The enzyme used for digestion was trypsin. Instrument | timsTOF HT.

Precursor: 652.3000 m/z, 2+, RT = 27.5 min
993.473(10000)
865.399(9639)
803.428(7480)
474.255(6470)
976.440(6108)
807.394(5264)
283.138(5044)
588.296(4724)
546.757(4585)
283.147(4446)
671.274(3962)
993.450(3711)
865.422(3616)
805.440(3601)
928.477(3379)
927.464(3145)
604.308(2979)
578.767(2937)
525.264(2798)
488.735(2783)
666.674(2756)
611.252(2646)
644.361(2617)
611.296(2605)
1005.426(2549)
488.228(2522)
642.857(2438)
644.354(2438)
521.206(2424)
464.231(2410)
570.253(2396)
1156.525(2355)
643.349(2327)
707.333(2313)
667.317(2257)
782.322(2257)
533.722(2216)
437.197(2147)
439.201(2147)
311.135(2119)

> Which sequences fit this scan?
FYQNYNPTEK, high

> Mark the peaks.
a2: 283.15
b2: 311.14
b3: 439.20
y4: 474.26
y8-H2O²⁺: 488.23
y9-NH3²⁺: 570.25
y9²⁺: 578.77
y5: 588.30
y7: 865.40
y8-NH3: 976.44
y8: 993.47
y9: 1156.53

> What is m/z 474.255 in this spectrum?
At m/z 474.255: y4, corresponding to the last 4 residues (PTEK), charge 1+.

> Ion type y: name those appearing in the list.
y4, y5, y7, y8 and y9.